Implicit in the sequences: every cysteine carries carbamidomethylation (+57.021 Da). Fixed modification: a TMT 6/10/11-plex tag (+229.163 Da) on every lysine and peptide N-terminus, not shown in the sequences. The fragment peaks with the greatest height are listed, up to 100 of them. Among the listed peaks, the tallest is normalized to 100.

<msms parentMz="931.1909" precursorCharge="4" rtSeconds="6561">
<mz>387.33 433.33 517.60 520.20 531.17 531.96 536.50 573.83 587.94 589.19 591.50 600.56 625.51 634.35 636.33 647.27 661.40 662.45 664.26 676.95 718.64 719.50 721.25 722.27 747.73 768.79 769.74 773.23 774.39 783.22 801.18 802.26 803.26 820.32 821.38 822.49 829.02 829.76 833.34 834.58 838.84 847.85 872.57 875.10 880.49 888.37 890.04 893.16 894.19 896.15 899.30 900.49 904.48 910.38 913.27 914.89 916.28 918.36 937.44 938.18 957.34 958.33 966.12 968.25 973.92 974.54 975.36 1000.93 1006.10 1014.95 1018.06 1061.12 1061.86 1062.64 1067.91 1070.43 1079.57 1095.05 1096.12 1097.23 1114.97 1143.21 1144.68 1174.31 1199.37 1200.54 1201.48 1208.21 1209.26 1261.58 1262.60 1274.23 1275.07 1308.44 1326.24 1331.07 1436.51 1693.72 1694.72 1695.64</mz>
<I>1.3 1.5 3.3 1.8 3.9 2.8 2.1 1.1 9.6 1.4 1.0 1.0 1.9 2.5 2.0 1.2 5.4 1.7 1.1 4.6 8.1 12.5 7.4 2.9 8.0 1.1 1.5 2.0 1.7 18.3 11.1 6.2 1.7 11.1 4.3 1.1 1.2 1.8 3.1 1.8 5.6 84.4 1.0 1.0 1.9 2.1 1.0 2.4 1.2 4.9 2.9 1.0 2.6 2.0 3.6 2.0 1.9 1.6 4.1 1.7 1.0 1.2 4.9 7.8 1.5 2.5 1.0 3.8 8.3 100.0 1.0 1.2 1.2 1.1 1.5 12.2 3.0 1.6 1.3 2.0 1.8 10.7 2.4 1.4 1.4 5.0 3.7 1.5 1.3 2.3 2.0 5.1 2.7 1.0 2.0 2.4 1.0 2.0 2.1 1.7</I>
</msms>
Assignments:
- 1014.95: y17^2
- 847.85: b12^2
- 783.22: b4-H2O or b11^2
- 719.50: y18^3
- 1070.43: y8
- 801.18: b4
- 820.32: y6
- 1143.21: y20^2
- 587.94: b7^2
- 718.64: b9^2
- 747.73: b10^2
- 721.25: y5
- 661.40: b8^2
- 1274.23: y22^2
- 1200.54: y21^2
- 966.12: y16^2
- 821.38: y6 13C
- 937.44: y15^2
- 531.17: b6^2
- 722.27: y5 13C
- 634.35: y4
- 1261.58: b20^2
- 1694.72: b12 13C
- 1693.72: b12
Proposed peptides: {"CCNHPYLFDGAEPGPPYTTDEHIVSNSGK via the M+1 peak": "70%", "CCN[Deamidated]HPYLFDGAEPGPPYTTDEHIVSNSGK": "5%", "anything else": "25%"}
Neutral mass: 3720.734 Da (M+1 peak)

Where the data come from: Organism: Homo sapiens. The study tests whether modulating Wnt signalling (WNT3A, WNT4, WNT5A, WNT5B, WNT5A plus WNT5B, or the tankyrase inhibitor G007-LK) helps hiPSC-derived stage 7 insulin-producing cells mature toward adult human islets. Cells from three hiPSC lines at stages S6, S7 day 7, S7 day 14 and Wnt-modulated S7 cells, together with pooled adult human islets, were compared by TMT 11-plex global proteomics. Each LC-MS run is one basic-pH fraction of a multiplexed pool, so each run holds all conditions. The sample: run type: fraction series; material: hiPSC-derived pancreatic endocrine cells and adult pancreatic islets (mixed in TMT pool); extract: basic pH reversed-phase peptide fraction. Digest: trypsin. Spectra from Orbitrap Fusion, fragmentation method CID. Expect fragment mass errors of up to 0.5 m/z.